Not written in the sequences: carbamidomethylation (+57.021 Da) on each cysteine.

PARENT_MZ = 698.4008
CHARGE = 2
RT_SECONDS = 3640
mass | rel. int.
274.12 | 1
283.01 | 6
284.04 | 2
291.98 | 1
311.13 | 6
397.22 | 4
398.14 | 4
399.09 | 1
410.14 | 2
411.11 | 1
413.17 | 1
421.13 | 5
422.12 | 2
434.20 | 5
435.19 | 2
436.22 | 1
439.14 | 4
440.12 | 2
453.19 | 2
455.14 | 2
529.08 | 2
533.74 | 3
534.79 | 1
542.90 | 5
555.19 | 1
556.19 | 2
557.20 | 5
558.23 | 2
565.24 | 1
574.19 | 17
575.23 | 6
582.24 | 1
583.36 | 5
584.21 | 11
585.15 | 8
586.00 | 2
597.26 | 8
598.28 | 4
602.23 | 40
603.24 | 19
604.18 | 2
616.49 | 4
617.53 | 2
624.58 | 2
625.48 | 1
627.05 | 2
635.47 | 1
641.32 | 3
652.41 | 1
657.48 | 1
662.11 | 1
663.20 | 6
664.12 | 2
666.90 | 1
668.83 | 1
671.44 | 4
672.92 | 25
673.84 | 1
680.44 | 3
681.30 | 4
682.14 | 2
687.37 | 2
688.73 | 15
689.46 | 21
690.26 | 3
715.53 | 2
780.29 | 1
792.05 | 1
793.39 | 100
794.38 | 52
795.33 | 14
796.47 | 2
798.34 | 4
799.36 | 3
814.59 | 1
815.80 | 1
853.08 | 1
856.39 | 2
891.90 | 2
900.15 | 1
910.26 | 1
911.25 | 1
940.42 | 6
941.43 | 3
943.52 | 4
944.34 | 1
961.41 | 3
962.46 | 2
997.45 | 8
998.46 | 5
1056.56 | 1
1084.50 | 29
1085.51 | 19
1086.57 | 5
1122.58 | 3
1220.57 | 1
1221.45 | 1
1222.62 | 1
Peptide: NPQLEVVTQLVR (prob. 90%)
Molecular formula: C61H106N18O19
Monoisotopic mass: 1394.7882 Da
Precursor mass error: -0.8 ppm
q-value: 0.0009
Measured neutral mass: 1394.787 Da
Order taken from the database: N1-L4, E5-V6, T8-L10, V11-R12
Identified fragments:
mz,ion
616.49,y5
715.53,y6 +V
943.52,y8 +EV
681.30,b6
1122.58,b10
689.46,parent-18^2
617.53,y5 M+1
682.14,b6 M+1
944.34,y8 M+1

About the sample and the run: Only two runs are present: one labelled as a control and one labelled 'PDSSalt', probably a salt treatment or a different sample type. The enzyme used for digestion was trypsin. Fragmentation was done with CID. Fragments were measured at unit resolution, so match them within 0.5 m/z.